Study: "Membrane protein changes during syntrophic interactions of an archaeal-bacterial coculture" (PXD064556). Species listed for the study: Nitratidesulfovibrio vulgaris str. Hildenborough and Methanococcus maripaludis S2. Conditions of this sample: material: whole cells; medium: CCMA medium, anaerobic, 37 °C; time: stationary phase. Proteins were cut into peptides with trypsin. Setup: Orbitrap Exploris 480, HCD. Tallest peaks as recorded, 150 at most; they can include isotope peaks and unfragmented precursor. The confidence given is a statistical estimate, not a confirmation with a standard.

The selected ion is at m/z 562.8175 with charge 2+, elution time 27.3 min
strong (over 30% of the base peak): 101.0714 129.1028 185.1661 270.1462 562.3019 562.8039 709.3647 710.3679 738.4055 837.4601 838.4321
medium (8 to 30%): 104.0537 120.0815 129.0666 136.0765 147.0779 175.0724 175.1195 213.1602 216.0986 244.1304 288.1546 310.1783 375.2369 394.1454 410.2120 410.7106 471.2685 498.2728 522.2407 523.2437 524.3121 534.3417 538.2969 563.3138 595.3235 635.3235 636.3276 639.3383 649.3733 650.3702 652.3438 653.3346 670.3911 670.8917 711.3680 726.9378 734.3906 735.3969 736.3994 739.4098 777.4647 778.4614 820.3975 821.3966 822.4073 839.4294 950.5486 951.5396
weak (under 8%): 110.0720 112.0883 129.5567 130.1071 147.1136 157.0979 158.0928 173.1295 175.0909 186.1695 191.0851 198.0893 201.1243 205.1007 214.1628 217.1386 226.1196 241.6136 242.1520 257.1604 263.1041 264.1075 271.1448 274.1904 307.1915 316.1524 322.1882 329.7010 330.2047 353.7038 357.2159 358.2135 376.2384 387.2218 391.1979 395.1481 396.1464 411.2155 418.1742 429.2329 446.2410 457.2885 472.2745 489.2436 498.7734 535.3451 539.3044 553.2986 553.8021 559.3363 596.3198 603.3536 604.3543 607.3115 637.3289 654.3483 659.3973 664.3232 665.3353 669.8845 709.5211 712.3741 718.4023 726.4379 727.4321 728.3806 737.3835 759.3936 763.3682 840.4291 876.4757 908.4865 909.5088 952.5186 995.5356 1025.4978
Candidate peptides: {"SSLVVDTLYK": 0.99}
Mods: none; Error: +7.1 ppm; Explained intensity: 22%; Bonds covered: 7 of 9; Protein: UvrABC system protein A (uvrA, Q72AK5); Organism: Nitratidesulfovibrio vulgaris; Precursor neutral mass: 1123.620 Da; Residues whose order the peaks leave open: T7-L8
Annotation: y6 (738.4055), y7 (837.4601), y1-H2O (129.1028), b3-H2O (270.1462), y8 (950.5486), y5 (639.3383), imm(Y) (136.0765), b3 (288.1546), y2 (310.1783), y4 (524.3121), y6 M+1 (739.4098), a2 (147.0779), b2 (175.0724), b4 (387.2218), y1 (147.1136), y1-H2O M+1 (130.1071), internal VDT (316.1524), internal VDTL (429.2329), precursor-H2O²⁺ (553.8021)
Probably mixed in: VIKDFMIQGGGYTVR, charge 3, m/z 561.97; its peaks: y1 (175.1195), b2 (213.1602), y2 (274.1904), y3 (375.2369), y4 (538.2969), y5 (595.3235), b5 (603.3536), y6 (652.3438), y7 (709.3647), b6 (734.3906)